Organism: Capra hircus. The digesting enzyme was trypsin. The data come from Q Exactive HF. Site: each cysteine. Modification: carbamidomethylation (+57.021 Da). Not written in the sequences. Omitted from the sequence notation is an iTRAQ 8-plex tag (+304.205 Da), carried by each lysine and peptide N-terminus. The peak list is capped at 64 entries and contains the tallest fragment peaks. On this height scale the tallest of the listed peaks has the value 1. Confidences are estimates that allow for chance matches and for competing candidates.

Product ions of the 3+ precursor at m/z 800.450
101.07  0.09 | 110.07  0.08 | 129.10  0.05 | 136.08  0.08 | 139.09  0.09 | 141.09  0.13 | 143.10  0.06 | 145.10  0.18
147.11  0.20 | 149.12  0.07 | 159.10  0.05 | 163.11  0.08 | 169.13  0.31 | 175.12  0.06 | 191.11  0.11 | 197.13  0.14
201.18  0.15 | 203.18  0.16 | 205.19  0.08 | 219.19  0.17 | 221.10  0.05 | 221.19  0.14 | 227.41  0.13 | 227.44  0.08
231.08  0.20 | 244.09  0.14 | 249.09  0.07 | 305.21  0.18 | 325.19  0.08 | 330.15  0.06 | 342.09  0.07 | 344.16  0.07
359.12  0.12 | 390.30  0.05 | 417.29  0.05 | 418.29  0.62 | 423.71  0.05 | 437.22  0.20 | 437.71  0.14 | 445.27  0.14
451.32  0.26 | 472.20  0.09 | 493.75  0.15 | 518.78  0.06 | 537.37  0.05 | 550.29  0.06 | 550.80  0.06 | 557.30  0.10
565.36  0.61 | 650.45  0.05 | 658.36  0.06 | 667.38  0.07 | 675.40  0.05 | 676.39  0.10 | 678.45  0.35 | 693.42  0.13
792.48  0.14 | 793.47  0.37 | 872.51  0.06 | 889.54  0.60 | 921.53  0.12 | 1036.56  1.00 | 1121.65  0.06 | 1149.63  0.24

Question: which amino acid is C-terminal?
The residue is lysine (K).

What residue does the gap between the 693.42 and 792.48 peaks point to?
They sit 99.06 apart, and that matches valine (V) (residue mass 99.07).

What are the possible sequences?
LFLDQDLM(ox)TLPVQNK (high, 99%)

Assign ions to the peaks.
- immonium Q, 101.07
- internal PV-CO, 169.13
- internal PV, 197.13
- internal M(ox)T-H2O, 231.08
- internal DQ, 244.09
- internal M(ox)T, 249.09
- tag ion, 305.21
- internal PVQ, 325.19
- internal DQD, 359.12
- a1, 390.30
- b1, 418.29
- y5^2, 445.27
- y1, 451.32
- internal LDQD, 472.20
- a2, 537.37
- b2, 565.36
- a3, 650.45
- y3-NH3, 676.39
- b3, 678.45
- y3, 693.42
- y4, 792.48
- b4, 793.47
- y5-NH3, 872.51
- y5, 889.54
- b5, 921.53
- b6, 1036.56
- a7, 1121.65
- b7, 1149.63

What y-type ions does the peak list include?
y1, y3, y4 and y5.